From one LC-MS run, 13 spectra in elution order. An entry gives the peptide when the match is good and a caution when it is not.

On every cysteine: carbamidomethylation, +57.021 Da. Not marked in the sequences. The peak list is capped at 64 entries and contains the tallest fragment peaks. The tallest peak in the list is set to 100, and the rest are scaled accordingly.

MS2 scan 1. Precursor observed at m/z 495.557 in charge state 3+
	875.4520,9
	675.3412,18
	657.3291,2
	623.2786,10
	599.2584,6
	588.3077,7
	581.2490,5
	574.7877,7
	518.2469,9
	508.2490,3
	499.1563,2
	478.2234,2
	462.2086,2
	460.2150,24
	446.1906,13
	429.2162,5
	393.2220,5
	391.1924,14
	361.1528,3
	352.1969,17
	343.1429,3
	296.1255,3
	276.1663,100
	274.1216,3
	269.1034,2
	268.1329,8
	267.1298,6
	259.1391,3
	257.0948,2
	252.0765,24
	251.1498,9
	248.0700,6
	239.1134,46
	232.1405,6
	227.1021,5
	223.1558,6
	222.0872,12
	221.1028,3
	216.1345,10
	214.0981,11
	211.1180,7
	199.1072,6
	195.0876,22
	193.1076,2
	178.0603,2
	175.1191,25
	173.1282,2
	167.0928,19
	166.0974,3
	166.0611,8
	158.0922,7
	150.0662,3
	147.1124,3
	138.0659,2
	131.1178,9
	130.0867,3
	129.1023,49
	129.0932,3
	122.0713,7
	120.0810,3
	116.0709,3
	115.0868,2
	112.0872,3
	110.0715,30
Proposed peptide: THLCSLSKS(+79.97)DTR, more likely than not or THLCSLS(+79.97)KSDTR, less likely
Ion assignments, assuming the first: 110.0715 is immonium H, 112.0872 is immonium R-NH3, 158.0922 is y1-NH3+, 175.1191 is y1+, 211.1180 is a2+, 216.1345 is int SK, 221.1028 is b2-H2O+, 223.1558 is int HL-CO, 239.1134 is b2+, 248.0700 is int CS, 251.1498 is int HL, 259.1391 is y2-NH3+, 274.1216 is int LC, 276.1663 is y2+, 343.1429 is int LCS-H2O, 352.1969 is b3+, 361.1528 is int LCS, 391.1924 is y3+, 460.2150 is y4-H3PO4+, 518.2469 is y9-H3PO4++, 574.7877 is y10-H3PO4++, 581.2490 is b5-H2O+, 588.3077 is y5-H3PO4+, 599.2584 is b5+, 675.3412 is y6-H3PO4+, 875.4520 is y8-H3PO4+

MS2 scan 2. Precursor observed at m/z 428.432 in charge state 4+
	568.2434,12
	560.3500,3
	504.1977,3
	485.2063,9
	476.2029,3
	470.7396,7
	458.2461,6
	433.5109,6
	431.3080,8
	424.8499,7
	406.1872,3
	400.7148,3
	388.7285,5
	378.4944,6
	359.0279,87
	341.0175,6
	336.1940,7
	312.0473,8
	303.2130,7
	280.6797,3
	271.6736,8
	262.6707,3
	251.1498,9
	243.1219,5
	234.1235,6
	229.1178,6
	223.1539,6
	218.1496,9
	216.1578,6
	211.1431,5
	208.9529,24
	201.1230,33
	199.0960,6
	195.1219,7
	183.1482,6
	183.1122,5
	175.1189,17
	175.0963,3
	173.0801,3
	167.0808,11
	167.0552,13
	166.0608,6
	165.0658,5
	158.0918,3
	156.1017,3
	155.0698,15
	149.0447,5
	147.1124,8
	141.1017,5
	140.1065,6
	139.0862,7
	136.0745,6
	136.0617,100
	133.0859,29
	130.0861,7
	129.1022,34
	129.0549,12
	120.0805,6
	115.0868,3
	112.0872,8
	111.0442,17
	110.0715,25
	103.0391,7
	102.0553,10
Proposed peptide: TLNM(+15.99)T(+79.97)TS(+79.97)PEEKRK, less likely or TLNM(+15.99)TT(+79.97)S(+79.97)PEEKRK, less likely or T(+79.97)LNM(+15.99)TTS(+79.97)PEEKRK, less likely or TLNM(+15.99)T(+79.97)T(+79.97)SPEEKRK, less likely
Ion assignments, assuming the first: 102.0553 is immonium E, 112.0872 is immonium R-NH3, 129.1022 is y1-H2O+, 130.0861 is y1-NH3+, 147.1124 is y1+, 216.1578 is y3++, 271.6736 is y4-H2O++, 280.6797 is y4++, 303.2130 is y2+, 336.1940 is y5-H2O++, 431.3080 is y3+, 560.3500 is y4+

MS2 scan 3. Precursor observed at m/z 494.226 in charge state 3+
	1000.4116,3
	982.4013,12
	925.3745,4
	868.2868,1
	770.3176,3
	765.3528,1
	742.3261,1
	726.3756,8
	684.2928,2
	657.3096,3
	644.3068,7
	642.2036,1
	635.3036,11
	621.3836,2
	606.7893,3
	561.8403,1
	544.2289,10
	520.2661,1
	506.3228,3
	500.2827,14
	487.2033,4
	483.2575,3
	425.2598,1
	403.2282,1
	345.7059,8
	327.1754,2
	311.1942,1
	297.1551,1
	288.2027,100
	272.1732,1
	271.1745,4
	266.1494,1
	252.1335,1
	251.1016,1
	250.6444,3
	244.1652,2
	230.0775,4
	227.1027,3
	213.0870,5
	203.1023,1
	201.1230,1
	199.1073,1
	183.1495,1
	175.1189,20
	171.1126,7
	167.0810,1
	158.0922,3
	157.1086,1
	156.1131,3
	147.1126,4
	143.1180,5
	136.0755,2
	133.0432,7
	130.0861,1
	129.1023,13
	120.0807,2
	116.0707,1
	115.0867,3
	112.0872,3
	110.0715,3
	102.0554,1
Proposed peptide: LGCSRT(+79.97)PEPDIR, about even or LGCS(+79.97)RTPEPDIR, about even
Ion assignments, assuming the first: 102.0554 is immonium E, 112.0872 is immonium R-NH3, 133.0432 is immonium C(cam), 143.1180 is a2+, 157.1086 is y1-H2O+, 158.0922 is y1-NH3+, 171.1126 is b2+, 175.1189 is y1+, 199.1073 is int PE-CO, 213.0870 is int PD, 227.1027 is int PE, 250.6444 is y4++, 271.1745 is y2-NH3+, 288.2027 is y2+, 403.2282 is y3+, 483.2575 is y4-NH3+, 500.2827 is y4+, 606.7893 is y10-H3PO4++, 635.3036 is y11-H3PO4++, 657.3096 is b6-H3PO4+, 684.2928 is y11++, 726.3756 is y6+

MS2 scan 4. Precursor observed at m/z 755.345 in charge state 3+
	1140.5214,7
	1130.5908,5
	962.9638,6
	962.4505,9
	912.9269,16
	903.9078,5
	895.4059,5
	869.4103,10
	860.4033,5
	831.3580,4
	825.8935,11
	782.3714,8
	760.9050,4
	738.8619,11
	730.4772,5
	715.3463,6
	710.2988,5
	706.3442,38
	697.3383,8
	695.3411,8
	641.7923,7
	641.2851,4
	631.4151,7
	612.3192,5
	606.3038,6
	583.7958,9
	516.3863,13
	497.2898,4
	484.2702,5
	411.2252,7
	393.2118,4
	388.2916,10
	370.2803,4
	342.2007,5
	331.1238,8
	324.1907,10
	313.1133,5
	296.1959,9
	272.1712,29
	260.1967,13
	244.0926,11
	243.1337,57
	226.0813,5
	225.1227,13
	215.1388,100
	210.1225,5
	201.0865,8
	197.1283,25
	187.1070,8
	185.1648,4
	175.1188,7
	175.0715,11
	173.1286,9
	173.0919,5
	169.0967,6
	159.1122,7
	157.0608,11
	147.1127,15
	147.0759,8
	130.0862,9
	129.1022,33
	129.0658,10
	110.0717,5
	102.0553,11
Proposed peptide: ELVSSSSSGSDS(+79.97)DSEVDKKLK, less likely or ELVSSSSSGSDSDS(+79.97)EVDKKLK, less likely or ELVSSSSSGS(+79.97)DSDSEVDKKLK, less likely or ELVSSSSS(+79.97)GSDSDSEVDKKLK, less likely
Ion assignments, assuming the first: 102.0553 is a1+, 129.1022 is y1-H2O+, 130.0862 is y1-NH3+, 147.0759 is int SS-CO, 147.1127 is y1+, 157.0608 is int SS-H2O, 159.1122 is int VS-CO, 169.0967 is int VS-H2O, 175.0715 is int SS, 187.1070 is int VS, 215.1388 is a2+, 225.1227 is b2-H2O+, 243.1337 is b2+, 260.1967 is y2+, 324.1907 is b3-H2O+, 342.2007 is b3+, 370.2803 is y3-H2O+, 388.2916 is y3+, 411.2252 is b4-H2O+, 516.3863 is y4+, 631.4151 is y5+, 695.3411 is y13-H3PO4++, 730.4772 is y6+, 738.8619 is y14-H3PO4++, 782.3714 is y15-H3PO4++, 825.8935 is y16-H3PO4++, 831.3580 is y15++, 869.4103 is y17-H3PO4++, 912.9269 is y18-H3PO4++

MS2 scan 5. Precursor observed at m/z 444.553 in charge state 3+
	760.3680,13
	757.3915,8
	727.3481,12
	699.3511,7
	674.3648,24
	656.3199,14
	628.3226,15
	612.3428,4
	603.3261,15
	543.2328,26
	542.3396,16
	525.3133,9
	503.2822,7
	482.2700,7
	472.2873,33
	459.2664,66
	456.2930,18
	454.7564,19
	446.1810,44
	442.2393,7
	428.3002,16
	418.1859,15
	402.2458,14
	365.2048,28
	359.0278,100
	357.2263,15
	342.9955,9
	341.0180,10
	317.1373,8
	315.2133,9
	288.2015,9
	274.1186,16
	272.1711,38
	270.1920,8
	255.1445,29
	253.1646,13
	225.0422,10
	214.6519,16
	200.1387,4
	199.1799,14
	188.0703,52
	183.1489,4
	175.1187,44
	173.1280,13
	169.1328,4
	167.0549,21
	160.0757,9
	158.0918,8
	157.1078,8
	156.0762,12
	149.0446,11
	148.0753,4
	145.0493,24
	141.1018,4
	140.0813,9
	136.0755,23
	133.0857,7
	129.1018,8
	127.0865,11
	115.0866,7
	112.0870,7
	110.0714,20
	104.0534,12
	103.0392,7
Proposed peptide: LRSVS(+79.97)SYGNIR, about even or LRSVSS(+79.97)YGNIR, about even
Ion assignments, assuming the first: 112.0870 is immonium R-NH3, 127.0865 is b2-NH3++, 136.0755 is immonium Y, 157.1078 is y1-H2O+, 158.0918 is y1-NH3+, 175.1187 is y1+, 253.1646 is b2-NH3+, 270.1920 is b2+, 288.2015 is y2+, 357.2263 is b3+, 402.2458 is y3+, 428.3002 is a4+, 442.2393 is y4-NH3+, 456.2930 is b4+, 459.2664 is y4+, 525.3133 is b5-H3PO4+, 612.3428 is b6-H3PO4+

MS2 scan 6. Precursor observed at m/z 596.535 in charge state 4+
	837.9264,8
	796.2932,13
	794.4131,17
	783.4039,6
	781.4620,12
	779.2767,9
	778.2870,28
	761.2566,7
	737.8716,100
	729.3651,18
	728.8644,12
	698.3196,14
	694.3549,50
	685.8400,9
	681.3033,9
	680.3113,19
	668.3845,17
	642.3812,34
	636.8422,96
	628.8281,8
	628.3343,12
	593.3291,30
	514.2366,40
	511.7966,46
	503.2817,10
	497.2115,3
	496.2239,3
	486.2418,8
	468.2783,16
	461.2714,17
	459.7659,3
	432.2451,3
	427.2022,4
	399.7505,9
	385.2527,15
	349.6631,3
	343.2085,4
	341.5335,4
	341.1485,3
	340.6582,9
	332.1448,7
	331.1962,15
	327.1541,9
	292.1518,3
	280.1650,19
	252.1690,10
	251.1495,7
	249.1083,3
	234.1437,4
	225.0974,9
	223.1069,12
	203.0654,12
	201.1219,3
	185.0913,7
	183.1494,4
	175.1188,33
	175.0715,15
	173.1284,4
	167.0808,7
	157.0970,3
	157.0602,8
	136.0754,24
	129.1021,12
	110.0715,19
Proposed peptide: NSRSS(+79.97)PSLSDSYSHLSGRPIR, about even or NSRS(+79.97)SPSLSDSYSHLSGRPIR, less likely or NS(+79.97)RSSPSLSDSYSHLSGRPIR, less likely
Ion assignments, assuming the first: 110.0715 is immonium H, 136.0754 is immonium Y, 157.0970 is int PS-CO, 167.0808 is int PS-H2O, 173.1284 is int SL-CO, 175.0715 is int SD-CO, 175.1188 is y1+, 185.0913 is int PS, 201.1219 is int SL, 203.0654 is int SD, 225.0974 is int SH, 251.1495 is int HL, 341.5335 is y9+++, 343.2085 is y6++, 349.6631 is b7-H3PO4++, 385.2527 is y3+, 399.7505 is y7++, 427.2022 is b4-H2O+, 459.7659 is y8-NH3++, 468.2783 is y8++, 503.2817 is y9-NH3++, 511.7966 is y9++, 514.2366 is b5-H3PO4+, 593.3291 is y10++, 628.3343 is y11-NH3++, 636.8422 is y11++, 668.3845 is y6-NH3+, 685.8400 is y12-NH3++, 694.3549 is y12++, 698.3196 is b7-H3PO4+, 728.8644 is y13-H2O++, 729.3651 is y13-NH3++, 737.8716 is y13++, 778.2870 is b7-H2O+, 779.2767 is b7-NH3+, 781.4620 is y7-NH3+, 794.4131 is y14++, 796.2932 is b7+, 837.9264 is y15++

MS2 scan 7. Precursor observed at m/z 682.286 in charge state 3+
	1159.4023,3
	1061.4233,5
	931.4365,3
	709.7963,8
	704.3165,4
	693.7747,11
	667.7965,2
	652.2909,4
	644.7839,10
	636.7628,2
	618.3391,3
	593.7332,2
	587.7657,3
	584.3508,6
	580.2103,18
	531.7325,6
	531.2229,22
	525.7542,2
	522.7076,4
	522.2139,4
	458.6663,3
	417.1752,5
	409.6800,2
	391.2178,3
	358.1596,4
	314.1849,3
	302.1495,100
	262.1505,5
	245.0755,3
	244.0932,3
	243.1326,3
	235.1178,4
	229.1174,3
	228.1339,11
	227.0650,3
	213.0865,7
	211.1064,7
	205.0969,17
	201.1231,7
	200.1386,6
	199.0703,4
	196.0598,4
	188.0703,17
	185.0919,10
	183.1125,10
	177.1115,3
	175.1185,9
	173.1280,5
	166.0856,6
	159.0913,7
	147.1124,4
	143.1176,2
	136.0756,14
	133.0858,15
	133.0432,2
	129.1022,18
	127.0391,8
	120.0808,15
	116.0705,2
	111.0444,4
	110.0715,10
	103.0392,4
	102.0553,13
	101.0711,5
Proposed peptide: LNPHRES(+79.97)DGGAGDLEDPW, highly likely
PTMs: phosphorylation on S7
Elemental formula: C83H122N25O34P
Intensity explained: 41%
Bonds covered: 5 of 17
Ion assignments: 102.0553 is immonium E, 110.0715 is immonium H, 159.0913 is immonium W, 200.1386 is a2+, 205.0969 is y1+, 211.1064 is b2-NH3+, 228.1339 is b2+, 244.0932 is int AGD, 302.1495 is y2+, 358.1596 is int DLE, 391.2178 is int PHR, 417.1752 is y3+, 644.7839 is b13-H3PO4++, 693.7747 is b13++, 931.4365 is b8-H3PO4+

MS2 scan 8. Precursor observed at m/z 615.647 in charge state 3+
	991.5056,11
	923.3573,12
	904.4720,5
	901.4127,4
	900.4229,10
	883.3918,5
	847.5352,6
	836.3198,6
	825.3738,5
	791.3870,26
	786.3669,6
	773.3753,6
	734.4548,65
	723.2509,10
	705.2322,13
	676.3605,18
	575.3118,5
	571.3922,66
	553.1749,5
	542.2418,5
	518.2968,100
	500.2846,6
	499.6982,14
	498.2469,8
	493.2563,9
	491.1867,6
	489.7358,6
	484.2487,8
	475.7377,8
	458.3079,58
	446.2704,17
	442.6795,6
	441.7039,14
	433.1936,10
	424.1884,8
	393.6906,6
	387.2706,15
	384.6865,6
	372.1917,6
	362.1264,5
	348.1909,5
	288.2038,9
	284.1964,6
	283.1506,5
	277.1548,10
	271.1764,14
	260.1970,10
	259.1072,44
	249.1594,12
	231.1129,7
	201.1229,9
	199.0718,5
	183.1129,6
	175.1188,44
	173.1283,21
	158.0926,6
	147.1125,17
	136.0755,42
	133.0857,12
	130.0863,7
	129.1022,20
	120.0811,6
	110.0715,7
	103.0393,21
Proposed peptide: KRTS(+79.97)SEDNLYLAVLR, about even or KRTSS(+79.97)EDNLYLAVLR, less likely or KRT(+79.97)SSEDNLYLAVLR, less likely
Ion assignments, assuming the first: 136.0755 is immonium Y, 158.0926 is y1-NH3+, 175.1188 is y1+, 271.1764 is y2-NH3+, 284.1964 is int LAV, 288.2038 is y2+, 348.1909 is int YLA, 387.2706 is y3+, 393.6906 is b7-H3PO4++, 442.6795 is b7++, 458.3079 is y4+, 491.1867 is b8-NH3++, 499.6982 is b8++, 571.3922 is y5+, 734.4548 is y6+, 786.3669 is b7-H3PO4+, 847.5352 is y7+, 900.4229 is b8-H3PO4+

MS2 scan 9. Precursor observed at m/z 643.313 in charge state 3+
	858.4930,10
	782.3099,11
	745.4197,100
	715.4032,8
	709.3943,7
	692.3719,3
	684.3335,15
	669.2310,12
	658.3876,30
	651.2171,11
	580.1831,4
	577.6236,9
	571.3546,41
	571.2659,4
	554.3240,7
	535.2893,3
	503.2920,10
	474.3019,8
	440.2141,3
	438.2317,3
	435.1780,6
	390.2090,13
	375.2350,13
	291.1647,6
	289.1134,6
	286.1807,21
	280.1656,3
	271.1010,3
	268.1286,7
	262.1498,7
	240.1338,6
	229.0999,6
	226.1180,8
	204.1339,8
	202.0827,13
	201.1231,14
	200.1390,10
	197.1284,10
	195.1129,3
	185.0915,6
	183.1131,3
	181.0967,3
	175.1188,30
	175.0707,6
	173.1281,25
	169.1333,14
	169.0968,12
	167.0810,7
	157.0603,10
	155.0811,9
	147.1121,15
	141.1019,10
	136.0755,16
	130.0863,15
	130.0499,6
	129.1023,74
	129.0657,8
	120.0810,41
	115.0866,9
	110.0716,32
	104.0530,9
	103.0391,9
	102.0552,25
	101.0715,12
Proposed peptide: MPS(+79.97)TTAISSNISSPVTVR, more likely than not or MPST(+79.97)TAISSNISSPVTVR, less likely or MPSTT(+79.97)AISSNISSPVTVR, less likely
Ion assignments, assuming the first: 104.0530 is immonium M, 175.1188 is y1+, 229.0999 is b2+, 271.1010 is int SSN-H2O, 286.1807 is y5++, 289.1134 is int SSN, 375.2350 is y3+, 474.3019 is y4+, 554.3240 is y5-NH3+, 571.3546 is y5+, 580.1831 is b5-H2O+, 651.2171 is b6-H2O+, 658.3876 is y6+, 669.2310 is b6+, 684.3335 is b7-H3PO4+, 745.4197 is y7+, 782.3099 is b7+, 858.4930 is y8+

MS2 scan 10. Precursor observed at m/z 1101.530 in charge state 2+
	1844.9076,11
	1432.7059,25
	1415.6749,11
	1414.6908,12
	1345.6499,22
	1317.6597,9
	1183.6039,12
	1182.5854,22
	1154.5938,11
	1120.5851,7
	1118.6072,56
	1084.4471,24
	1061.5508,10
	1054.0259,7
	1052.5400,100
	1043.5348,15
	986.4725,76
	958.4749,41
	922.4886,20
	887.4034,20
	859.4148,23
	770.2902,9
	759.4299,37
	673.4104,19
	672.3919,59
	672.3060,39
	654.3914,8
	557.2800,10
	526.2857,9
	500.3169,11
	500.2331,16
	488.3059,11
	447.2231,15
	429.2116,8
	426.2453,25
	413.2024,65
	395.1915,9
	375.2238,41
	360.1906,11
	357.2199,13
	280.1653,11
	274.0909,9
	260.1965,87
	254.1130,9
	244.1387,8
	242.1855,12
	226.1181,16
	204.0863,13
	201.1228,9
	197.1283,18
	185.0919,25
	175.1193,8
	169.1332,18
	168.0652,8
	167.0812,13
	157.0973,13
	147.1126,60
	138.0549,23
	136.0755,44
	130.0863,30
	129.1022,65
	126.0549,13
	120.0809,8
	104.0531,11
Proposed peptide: RSLS(+79.97)MDSQVPVYSPSIDLK, highly likely
PTMs: phosphorylation on S4
Elemental formula: C92H153N24O34PS
Intensity explained: 74%
Bonds covered: 11 of 18
Ion assignments: 104.0531 is immonium M, 129.1022 is y1-H2O+, 130.0863 is y1-NH3+, 136.0755 is immonium Y, 147.1126 is y1+, 157.0973 is int SP-CO, 167.0812 is int SP-H2O, 169.1332 is int VP-CO, 185.0919 is int SP, 197.1283 is int VP, 201.1228 is int SL, 242.1855 is y2-H2O+, 244.1387 is b2+, 260.1965 is y2+, 357.2199 is b3+, 360.1906 is int PVY, 375.2238 is y3+, 413.2024 is int PSID, 426.2453 is b4-H3PO4+, 447.2231 is int PVYS, 488.3059 is y4+, 526.2857 is int PSIDL, 557.2800 is b5-H3PO4+, 672.3060 is b6-H3PO4+, 672.3919 is y6+, 759.4299 is y7+, 770.2902 is b6+, 887.4034 is b8-H3PO4+, 922.4886 is y8+, 986.4725 is b9-H3PO4+, 1052.5400 is precursor-H3PO4++, 1084.4471 is b9+, 1118.6072 is y10+, 1182.5854 is b11-H3PO4+, 1345.6499 is b12-H3PO4+

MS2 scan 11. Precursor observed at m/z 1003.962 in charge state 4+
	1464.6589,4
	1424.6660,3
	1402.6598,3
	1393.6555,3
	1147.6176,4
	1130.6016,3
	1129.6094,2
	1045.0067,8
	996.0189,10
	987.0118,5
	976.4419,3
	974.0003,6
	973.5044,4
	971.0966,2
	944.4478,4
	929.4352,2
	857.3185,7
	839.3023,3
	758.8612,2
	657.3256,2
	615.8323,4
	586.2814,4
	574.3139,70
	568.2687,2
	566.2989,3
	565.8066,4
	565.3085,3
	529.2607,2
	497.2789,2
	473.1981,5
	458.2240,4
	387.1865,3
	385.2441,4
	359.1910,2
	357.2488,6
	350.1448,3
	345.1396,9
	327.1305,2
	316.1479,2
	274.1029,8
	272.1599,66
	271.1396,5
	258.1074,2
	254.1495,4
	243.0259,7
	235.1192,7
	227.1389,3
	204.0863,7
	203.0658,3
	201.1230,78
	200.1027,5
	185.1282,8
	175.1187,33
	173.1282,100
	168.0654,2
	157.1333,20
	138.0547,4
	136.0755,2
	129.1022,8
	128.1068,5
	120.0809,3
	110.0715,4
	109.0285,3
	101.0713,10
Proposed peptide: TVAISDAAQLPHDYCTT(+79.97)PGGTLFSTT(+79.97)PGGTRIIYDR, less likely or TVAIS(+79.97)DAAQLPHDYCTTPGGTLFSTT(+79.97)PGGTRIIYDR, less likely or TVAISDAAQLPHDYCT(+79.97)TPGGTLFSTT(+79.97)PGGTRIIYDR, less likely
Ion assignments, assuming the first: 101.0713 is immonium Q, 110.0715 is immonium H, 120.0809 is immonium F, 136.0755 is immonium Y, 157.1333 is int AI-CO, 173.1282 is a2+, 175.1187 is y1+, 185.1282 is int AI, 200.1027 is int AQ, 201.1230 is b2+, 203.0658 is int SD, 235.1192 is int PH, 254.1495 is b3-H2O+, 258.1074 is int DAA, 271.1396 is int AAQ, 272.1599 is b3+, 274.1029 is int SDA, 316.1479 is int ISD, 345.1396 is int SDAA, 350.1448 is int PHD, 357.2488 is a4+, 385.2441 is b4+, 387.1865 is int AISD, 497.2789 is y8++, 565.3085 is y10-H2O++, 565.8066 is y10-H2O++ 13C, 574.3139 is y10++, 615.8323 is y11-H3PO4++, 758.8612 is y13++, 996.0189 is y19-H3PO4++, 1045.0067 is y19++, 1129.6094 is y10-H2O+, 1130.6016 is y10-NH3+, 1147.6176 is y10+

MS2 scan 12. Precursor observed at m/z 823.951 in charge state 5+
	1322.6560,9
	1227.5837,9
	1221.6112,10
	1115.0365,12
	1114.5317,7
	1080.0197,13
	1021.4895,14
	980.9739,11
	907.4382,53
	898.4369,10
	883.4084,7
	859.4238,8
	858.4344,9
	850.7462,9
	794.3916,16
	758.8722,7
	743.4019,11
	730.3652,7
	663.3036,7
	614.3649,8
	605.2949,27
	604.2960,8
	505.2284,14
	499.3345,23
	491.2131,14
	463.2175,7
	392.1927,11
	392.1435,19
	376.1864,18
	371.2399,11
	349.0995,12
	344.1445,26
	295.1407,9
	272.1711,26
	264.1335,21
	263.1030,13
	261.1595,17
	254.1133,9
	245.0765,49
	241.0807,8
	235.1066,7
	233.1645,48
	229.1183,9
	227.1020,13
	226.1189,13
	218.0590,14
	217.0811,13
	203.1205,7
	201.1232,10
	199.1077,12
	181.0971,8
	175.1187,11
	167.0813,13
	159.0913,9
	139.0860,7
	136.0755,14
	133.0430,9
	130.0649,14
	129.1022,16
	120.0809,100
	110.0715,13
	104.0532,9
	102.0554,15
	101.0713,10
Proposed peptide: IFDEVMGCFSDS(+79.97)PPQS(+79.97)PTFPEAGHTSLYDEDKVPR, more likely than not or IFDEVMGCFS(+79.97)DSPPQS(+79.97)PTFPEAGHTSLYDEDKVPR, less likely
Ion assignments, assuming the first: 101.0713 is immonium Q, 102.0554 is immonium E, 104.0532 is immonium M, 110.0715 is immonium H, 120.0809 is immonium F, 133.0430 is immonium C(cam), 136.0755 is immonium Y, 175.1187 is y1+, 181.0971 is int PT-H2O, 199.1077 is int PT, 201.1232 is int SL, 217.0811 is int DE-CO, 218.0590 is int GC, 226.1189 is int PQ, 227.1020 is int PE, 229.1183 is int EV, 233.1645 is a2+, 235.1066 is int FS, 245.0765 is int DE, 261.1595 is b2+, 263.1030 is int FD, 272.1711 is y2+, 344.1445 is int DEV, 349.0995 is int MGC, 371.2399 is y3+, 376.1864 is b3+, 392.1435 is int FDE, 491.2131 is int FDEV, 499.3345 is y4+, 505.2284 is b4+, 604.2960 is b5+, 605.2949 is y16+++, 614.3649 is y5+, 730.3652 is y12++, 743.4019 is y6+, 758.8722 is y13++, 794.3916 is y14++, 858.4344 is y7+, 883.4084 is y23+++, 898.4369 is y16-H2O++, 907.4382 is y16++, 980.9739 is y17++, 1021.4895 is y8+, 1080.0197 is y19++, 1114.5317 is y20-H3PO4++, 1115.0365 is y20-H3PO4++ 13C, 1221.6112 is y10+, 1322.6560 is y11+

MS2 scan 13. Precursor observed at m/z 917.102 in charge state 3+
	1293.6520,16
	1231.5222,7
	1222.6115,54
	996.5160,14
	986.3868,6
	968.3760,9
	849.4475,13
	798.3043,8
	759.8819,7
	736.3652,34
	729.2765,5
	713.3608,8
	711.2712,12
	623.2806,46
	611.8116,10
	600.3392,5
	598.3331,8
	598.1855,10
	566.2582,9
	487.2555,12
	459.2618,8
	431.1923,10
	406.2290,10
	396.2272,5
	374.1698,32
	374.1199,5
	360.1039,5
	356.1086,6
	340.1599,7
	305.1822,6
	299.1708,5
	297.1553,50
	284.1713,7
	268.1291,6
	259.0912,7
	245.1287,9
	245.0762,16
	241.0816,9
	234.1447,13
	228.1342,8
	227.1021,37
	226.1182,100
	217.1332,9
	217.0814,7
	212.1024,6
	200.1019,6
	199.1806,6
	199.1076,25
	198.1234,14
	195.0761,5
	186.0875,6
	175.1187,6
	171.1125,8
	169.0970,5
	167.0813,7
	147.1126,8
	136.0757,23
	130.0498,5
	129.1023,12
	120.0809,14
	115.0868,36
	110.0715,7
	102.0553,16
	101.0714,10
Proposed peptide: TPSY(+79.97)SISSTLNPQAPEFILGCTASK, about even or TPS(+79.97)YSISSTLNPQAPEFILGCTASK, about even or TPSYS(+79.97)ISSTLNPQAPEFILGCTASK, less likely
Ion assignments, assuming the first: 101.0714 is immonium Q, 102.0553 is immonium E, 120.0809 is immonium F, 129.1023 is y1-H2O+, 136.0757 is immonium Y, 147.1126 is y1+, 169.0970 is int AP, 171.1125 is a2+, 198.1234 is int PQ-CO, 199.1076 is b2+, 200.1019 is int QA, 212.1024 is int NP, 226.1182 is int PQ, 227.1021 is int PE, 228.1342 is int LN, 234.1447 is y2+, 268.1291 is b3-H2O+, 297.1553 is int PQA, 305.1822 is y3+, 340.1599 is int NPQ, 374.1698 is int PEF, 406.2290 is y4+, 487.2555 is int PEFI, 566.2582 is y5+, 598.1855 is b5-H2O+, 600.3392 is int PEFIL, 611.8116 is y11++, 623.2806 is y6+, 711.2712 is b6-H2O+, 736.3652 is y7+, 759.8819 is y14++, 798.3043 is b7-H2O+, 849.4475 is y8+, 986.3868 is b9-H2O+, 996.5160 is y9+, 1222.6115 is y11+, 1231.5222 is b11+, 1293.6520 is y12+

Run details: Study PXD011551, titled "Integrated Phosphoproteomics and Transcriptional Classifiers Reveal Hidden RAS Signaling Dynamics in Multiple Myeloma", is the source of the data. The origin of the sample is Homo sapiens. Sample details: health: multiple myeloma; strain: AMO-1; extract: phosphopeptide enrichment (Fe3+-IMAC). Peptides were generated by digestion with trypsin. For these measurements the instrument was Q Exactive Plus and fragmentation was done by HCD.